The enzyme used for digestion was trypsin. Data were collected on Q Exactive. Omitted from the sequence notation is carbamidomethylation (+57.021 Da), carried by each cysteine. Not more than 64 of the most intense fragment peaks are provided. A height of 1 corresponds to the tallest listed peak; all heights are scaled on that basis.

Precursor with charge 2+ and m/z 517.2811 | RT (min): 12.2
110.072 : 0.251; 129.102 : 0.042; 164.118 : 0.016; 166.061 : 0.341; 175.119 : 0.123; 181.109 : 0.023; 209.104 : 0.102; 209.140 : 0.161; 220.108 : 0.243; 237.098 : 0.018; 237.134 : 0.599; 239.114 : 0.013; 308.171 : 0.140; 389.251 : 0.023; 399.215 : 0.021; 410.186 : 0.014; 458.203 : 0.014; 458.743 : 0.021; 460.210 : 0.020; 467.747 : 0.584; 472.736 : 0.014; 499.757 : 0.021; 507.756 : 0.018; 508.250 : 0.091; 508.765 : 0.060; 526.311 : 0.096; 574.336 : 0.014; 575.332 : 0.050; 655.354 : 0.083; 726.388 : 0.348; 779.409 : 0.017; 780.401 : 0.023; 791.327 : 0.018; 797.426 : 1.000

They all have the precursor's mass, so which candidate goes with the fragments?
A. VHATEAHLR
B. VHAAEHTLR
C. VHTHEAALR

Answer B: VHAAEHTLR. Matched fragment ions of the b and y series: 7 for A, 11 for B and 5 for C.

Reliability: 99%
Matched peaks: H immonium = 110.07, y1 = 175.12, int HA-CO = 181.11, int HA = 209.10, a2 = 209.14, b2 = 237.13, int HT = 239.11, b3 = 308.17, y3 = 389.25, y7++ = 399.22, y8-H2O++ = 458.74, y8++ = 467.75, b5 = 508.25, precursor-NH3++ = 508.77, y4 = 526.31, y5 = 655.35, y6 = 726.39, y7-H2O = 779.41, y7-NH3 = 780.40, y7 = 797.43